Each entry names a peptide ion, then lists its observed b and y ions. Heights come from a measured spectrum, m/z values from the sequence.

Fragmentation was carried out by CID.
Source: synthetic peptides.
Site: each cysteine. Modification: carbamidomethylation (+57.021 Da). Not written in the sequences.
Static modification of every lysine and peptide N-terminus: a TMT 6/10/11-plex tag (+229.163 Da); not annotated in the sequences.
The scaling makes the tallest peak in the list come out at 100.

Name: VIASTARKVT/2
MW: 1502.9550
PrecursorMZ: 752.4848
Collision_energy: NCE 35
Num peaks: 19
329.239 17 b1
442.323 11 b2
464.793 1 b7^2
513.360 9 b3
531.827 1 y8^2
576.392 6 y3
588.369 4 y9^2
600.392 6 b4
643.421 41 b8^2
692.956 100 b9^2
732.493 4 y4
772.477 2 b6
803.530 3 y5
904.578 4 y6
928.578 5 b7
991.610 11 y7
1062.647 18 y8
1175.731 24 y9
1285.836 3 b8

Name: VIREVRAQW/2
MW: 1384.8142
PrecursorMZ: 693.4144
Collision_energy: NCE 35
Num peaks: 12
329.239 13 b1
442.323 13 b2
491.822 48 b6^2
527.340 22 b7^2
529.299 9 y8^2
560.294 9 y4
591.369 61 b8^2
598.424 22 b3
659.362 100 y5
727.466 65 b4
788.405 17 y6
826.535 9 b5

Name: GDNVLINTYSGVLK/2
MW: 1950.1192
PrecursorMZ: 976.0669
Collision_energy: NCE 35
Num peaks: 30
287.192 1 b1
376.276 53 y1
402.219 37 b2
489.360 31 y2
498.800 5 y7^2
516.262 32 b3
555.821 1 y8^2
588.428 15 y3
615.330 57 b4
645.450 22 y4
718.440 3 y11^2
728.414 100 b5
732.482 28 y5
775.461 2 y12^2
832.975 11 y13^2
841.498 84 b6
895.545 32 y6
955.541 70 b7
996.593 32 y7
1056.589 13 b8
1110.636 95 y8
1219.652 13 b9
1223.720 47 y9
1306.684 16 b10
1336.804 37 y10
1363.706 7 b11
1435.872 11 y11
1462.774 18 b12
1549.915 31 y12
1575.858 24 b13

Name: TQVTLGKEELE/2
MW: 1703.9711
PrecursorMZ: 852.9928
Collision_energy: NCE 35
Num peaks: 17
331.218 10 b1
459.276 23 b2
558.345 18 b3
593.882 15 b7^2
658.403 42 b8^2
659.393 24 b4
687.888 1 y10^2
722.924 100 b9^2
772.477 17 b5
779.466 75 b10^2
829.498 10 b6
876.488 6 y5
933.509 39 y6
1046.593 19 y7
1147.641 37 y8
1246.709 13 y9
1374.768 8 y10

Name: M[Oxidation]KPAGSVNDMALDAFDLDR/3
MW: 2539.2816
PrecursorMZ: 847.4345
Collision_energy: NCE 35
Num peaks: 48
367.735 4 b2^2
377.206 4 b1
403.230 25 y3
416.262 1 b3^2
451.780 4 b4^2
480.291 2 b5^2
482.740 3 y8^2
518.257 8 y4
523.807 10 b6^2
573.341 15 b7^2
583.779 1 y10^2
630.363 12 b8^2
641.293 3 y11^2
665.325 10 y5
687.876 100 b9^2
698.314 1 y12^2
734.464 7 b2
736.362 61 y6
747.848 4 y13^2
753.396 45 b10^2
788.915 45 b11^2
791.364 5 y14^2
819.875 30 y15^2
831.516 6 b3
851.389 8 y7
855.394 1 y16^2
902.971 36 b13^2
903.920 55 y17^2
938.489 14 b14^2
959.575 2 b5
964.473 25 y8
1012.023 8 b15^2
1035.510 23 y9
1046.607 3 b6
1069.537 36 b16^2
1082.549 11 y18^2
1126.079 2 b17^2
1145.675 2 b7
1166.551 38 y10
1183.592 41 b18^2
1281.578 8 y11
1374.745 1 b9
1395.621 11 y12
1494.689 1 y13
1505.786 2 b10
1581.721 1 y14
1638.743 2 y15
1806.833 2 y17

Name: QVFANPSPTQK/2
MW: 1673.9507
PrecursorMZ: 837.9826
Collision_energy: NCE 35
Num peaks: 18
358.229 28 b1
376.276 10 y1
457.297 26 b2
504.334 6 y2
604.366 31 b3
605.382 8 y3
675.403 36 b4
702.435 45 y4
789.467 95 y5
886.520 100 y6
973.530 16 b7
1000.562 30 y7
1070.583 1 b8
1071.600 22 y8
1171.631 3 b9
1218.668 27 y9
1299.689 6 b10
1317.736 16 y10